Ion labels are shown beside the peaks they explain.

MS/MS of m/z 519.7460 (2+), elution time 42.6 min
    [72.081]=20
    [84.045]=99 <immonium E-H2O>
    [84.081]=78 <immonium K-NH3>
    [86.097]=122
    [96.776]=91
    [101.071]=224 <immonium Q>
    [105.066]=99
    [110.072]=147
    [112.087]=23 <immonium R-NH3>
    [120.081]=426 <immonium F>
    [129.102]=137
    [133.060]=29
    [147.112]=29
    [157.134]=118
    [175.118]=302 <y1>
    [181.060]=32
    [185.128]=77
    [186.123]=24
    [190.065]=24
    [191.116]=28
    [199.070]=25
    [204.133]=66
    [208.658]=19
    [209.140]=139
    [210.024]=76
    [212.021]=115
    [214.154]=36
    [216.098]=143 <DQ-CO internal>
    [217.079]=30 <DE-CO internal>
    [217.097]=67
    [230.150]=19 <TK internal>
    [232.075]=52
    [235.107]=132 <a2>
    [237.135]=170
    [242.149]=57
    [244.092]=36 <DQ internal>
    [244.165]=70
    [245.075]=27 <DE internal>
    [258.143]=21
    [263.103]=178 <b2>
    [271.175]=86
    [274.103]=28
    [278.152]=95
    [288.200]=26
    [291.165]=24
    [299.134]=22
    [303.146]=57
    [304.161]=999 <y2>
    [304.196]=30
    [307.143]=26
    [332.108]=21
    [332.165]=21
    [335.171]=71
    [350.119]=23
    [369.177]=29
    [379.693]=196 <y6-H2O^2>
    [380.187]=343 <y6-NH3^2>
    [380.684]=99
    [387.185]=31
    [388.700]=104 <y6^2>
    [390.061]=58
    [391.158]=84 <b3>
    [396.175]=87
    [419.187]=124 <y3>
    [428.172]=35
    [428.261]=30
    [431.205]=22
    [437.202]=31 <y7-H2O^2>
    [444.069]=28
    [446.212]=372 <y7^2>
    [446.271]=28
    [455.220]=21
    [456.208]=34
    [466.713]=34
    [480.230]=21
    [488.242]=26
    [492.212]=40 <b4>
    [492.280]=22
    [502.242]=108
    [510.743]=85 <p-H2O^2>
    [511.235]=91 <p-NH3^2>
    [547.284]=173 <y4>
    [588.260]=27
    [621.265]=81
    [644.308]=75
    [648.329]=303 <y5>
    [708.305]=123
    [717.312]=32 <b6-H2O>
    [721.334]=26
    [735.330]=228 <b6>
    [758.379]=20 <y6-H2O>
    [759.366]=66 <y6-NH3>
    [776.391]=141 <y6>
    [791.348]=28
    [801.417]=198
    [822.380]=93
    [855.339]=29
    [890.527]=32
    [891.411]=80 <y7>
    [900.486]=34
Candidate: FDQTKDER (firm, 99%)
Modified residues: none; Chemical formula: C43H67N13O17; Calculated monoisotopic mass: 1037.4778 Da; Precursor mass error: -0.3 ppm; Precursor neutral mass: 1037.477 Da; Residues the ladder does not order: none

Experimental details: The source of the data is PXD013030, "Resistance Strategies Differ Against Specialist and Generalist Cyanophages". Experimental condition: organism: Synechococcus; treatment: cyanophage infection. Enzymatic digestion was performed using trypsin. The spectra come from Q Exactive, and fragmentation was by HCD.